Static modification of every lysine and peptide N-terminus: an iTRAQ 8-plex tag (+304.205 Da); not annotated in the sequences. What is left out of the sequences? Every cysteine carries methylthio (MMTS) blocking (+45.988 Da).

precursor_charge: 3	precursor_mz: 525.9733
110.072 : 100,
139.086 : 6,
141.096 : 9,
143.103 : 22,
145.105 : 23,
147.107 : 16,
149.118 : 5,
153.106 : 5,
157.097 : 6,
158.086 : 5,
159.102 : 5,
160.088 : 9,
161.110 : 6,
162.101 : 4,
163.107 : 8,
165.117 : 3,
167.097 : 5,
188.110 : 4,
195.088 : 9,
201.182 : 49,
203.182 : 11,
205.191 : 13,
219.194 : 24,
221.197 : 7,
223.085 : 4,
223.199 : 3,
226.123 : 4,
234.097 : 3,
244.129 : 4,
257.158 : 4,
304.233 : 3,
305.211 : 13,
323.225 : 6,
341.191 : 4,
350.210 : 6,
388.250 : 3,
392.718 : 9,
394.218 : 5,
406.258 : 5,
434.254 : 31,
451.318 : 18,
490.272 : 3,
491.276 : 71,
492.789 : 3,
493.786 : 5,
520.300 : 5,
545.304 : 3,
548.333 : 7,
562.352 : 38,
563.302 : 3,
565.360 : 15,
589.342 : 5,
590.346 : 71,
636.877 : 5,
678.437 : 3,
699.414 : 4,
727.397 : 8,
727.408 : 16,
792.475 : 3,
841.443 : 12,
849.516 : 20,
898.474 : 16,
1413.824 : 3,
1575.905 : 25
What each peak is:
imm(H): 110.072
b3: 590.346
b2: 491.276
a3: 562.352
b1: 434.254
parent: 1575.905
y6: 849.516
y1: 451.318
b7: 898.474
b4: 727.408
y2: 565.360
tag ion: 305.211
b6: 841.443
b5++: 392.718
internal HG: 195.088
y2-NH3: 548.333
internal GV: 157.097
parent-NH3+++: 520.300
a1: 406.258
y7++: 493.786
b9++: 563.302
y5: 792.475
y3: 678.437
Candidate: EGVHGGGLNK [99%]
Cleavages seen: 9 of 9; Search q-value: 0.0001; Source protein: Profilin-2 (PFN2, P35080); Protein positions: 117-126; Measured neutral mass: 1574.898 Da; Residues whose order the peaks leave open: none

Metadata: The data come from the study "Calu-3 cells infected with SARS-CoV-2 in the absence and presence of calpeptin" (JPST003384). Organism of origin: Homo sapiens. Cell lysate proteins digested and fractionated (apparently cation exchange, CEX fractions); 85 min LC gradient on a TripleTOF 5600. Conditions of this sample: strain: Calu-3; material: cells. Protein cleavage by trypsin. MS instrument: TripleTOF 5600.